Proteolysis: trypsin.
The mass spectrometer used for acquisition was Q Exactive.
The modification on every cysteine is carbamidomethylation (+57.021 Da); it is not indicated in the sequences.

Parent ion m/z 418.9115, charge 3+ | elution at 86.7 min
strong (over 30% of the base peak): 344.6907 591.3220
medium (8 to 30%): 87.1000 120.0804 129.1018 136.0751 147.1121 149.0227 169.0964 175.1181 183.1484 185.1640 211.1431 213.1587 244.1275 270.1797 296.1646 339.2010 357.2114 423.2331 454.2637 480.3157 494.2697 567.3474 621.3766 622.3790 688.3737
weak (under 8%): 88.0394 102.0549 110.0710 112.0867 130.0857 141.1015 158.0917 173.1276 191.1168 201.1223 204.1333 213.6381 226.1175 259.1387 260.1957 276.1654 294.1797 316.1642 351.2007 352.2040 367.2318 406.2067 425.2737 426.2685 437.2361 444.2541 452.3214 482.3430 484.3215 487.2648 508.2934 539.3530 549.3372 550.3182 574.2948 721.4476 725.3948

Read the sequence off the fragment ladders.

Converting the precursor at m/z 418.9115 (3+) to neutral mass gives 1253.713 Da.

y fragments, read from the C-terminus, starting with one water and one proton (19.018):
y1 175.1181: +156.1003 = R
y2 276.1654: +101.0473 = T
y3 423.2331: +147.0677 = F
y4 494.2697: +71.0366 = A
y5 591.3220: +97.0523 = P
y6 688.3737: +97.0517 = P
Remaining mass between the last y ion and MH+: 566.35 = unidentified residues

The b ladder begins at 1.007 (a proton) and is read from the N-terminus:
b2 244.1275: +243.1202 = possibly D + K, or G + W, or R + S (order not shown)
b3 357.2114: +113.0839 = L/I
b4 454.2637: +97.0523 = P
b5 567.3474: +113.0837 = L/I

Combined: [243.1202]LPLPPAFTR. These steps give only the mass of each gap. L = Leu or Ile.

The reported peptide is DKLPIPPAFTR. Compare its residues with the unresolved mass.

243.1202: DK, 243.122 by calculation
Total: 1253.713 Da calculated, 1253.713 Da from the precursor.

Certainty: 99%
Assignments:
  175.1181 y1
  276.1654 y2
  423.2331 y3
  494.2697 y4
  591.3220 y5
  296.1646 y5(2+)
  688.3737 y6
  344.6907 y6(2+)
  244.1275 b2
  357.2114 b3
  454.2637 b4
  567.3474 b5
  158.0917 y1-17
  259.1387 y2-17
  406.2067 y3-17
  574.2948 y5-17
  226.1175 b2-18
  339.2010 b3-18
  437.2361 b4-17
  549.3372 b5-18
  550.3182 b5-17
  88.0394 a1
  426.2685 a4
  539.3530 a5
  141.1015 internal PA-28
  169.0964 internal PA
  183.1484 internal LP-28
  211.1431 internal LP
  316.1642 internal PAF
  452.3214 internal KLPI
  112.0867 immonium R-17
  120.0804 immonium F